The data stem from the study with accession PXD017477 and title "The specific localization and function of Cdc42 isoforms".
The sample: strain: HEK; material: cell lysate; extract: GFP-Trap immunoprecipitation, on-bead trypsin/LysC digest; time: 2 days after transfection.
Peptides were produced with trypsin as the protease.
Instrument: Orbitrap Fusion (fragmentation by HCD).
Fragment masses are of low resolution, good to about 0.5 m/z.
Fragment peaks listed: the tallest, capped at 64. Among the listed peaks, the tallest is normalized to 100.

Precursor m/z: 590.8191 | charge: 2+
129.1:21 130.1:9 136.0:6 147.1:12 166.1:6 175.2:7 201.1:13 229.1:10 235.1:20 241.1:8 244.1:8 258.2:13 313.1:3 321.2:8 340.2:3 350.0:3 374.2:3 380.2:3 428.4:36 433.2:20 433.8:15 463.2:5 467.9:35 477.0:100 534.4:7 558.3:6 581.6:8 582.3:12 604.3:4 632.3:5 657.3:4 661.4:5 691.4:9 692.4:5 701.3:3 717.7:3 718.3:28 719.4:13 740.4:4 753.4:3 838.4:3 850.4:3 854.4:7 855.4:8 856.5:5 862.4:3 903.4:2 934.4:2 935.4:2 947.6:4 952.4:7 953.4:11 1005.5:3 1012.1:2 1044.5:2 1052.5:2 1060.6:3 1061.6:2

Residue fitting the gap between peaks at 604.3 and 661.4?
The observed gap, 57.1, agrees with the residue mass of glycine (G), 57.0.

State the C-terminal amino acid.
Residue: lysine (K).

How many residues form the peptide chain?
Its length is 12 residues.

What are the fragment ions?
[(147.1, "y1 +K"), (321.2, "y3 +SS"), (604.3, "y6 +GLL"), (661.4, "y7 +G"), (718.3, "y8 +G"), (855.4, "y9 +H"), (428.4, "y9^2"), (952.4, "y10 +P"), (477.0, "y10^2"), (534.4, "y11^2 +D"), (229.1, "b2 +LD"), (463.2, "b4 +PH"), (947.6, "b10"), (129.1, "y1-H2O"), (701.3, "y8-NH3"), (838.4, "y9-NH3"), (934.4, "y10-H2O"), (467.9, "y10-H2O^2"), (201.1, "a2"), (719.4, "y8 isotope"), (856.5, "y9 isotope")]

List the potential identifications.
LDPHGGGLLSSK
Posterior probability: 0.99

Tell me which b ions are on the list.
b2, b4 and b10.

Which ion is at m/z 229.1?
It is b2 at m/z 229.1: the first 2 residues (LD), charge 1+.